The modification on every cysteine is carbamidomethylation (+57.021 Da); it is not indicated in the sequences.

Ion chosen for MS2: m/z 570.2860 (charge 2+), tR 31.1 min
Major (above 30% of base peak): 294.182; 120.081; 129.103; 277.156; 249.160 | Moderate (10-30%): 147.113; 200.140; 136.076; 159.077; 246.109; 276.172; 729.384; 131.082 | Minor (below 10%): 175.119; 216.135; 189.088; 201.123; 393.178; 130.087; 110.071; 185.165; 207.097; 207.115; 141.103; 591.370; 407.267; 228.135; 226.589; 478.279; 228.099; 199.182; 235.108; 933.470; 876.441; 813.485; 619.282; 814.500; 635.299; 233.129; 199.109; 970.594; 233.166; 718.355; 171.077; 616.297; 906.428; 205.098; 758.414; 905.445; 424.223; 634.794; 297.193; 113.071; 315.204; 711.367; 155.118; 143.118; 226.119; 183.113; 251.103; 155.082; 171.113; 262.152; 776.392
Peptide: SKVEDGIFGTS
Confidence: 99%
Competing matches: -
Formula: C49H78N12O19
Theoretical neutral mass: 1138.5506 Da
Precursor mass error: +6.0 ppm
Intensity explained: 23%
Bonds covered: 6 of 10
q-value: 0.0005
Neutral mass: 1138.557 Da
Order not fixed by the main ion series: S1-K2, E4-G6, T10-S11
Interpreted peaks: 120.081 imm. F | 246.109 y3-18 | 729.384 b7 | 216.135 b2 | 189.088 y2-18 | 393.178 y4-18 | 207.097 y2 | 933.470 b9 | 876.441 b8 | 199.109 b2-17 | 616.297 b6 | 906.428 y9-18 | 297.193 b3-18 | 315.204 b3 | 711.367 b7-18

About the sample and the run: The specimen is from Arabidopsis thaliana. Sample details: strain: Col-0; genotype: wild type; treatment: 15N metabolic labelling. Peptides were generated by digestion with trypsin. How were the spectra acquired? On Orbitrap Exploris 240, using HCD.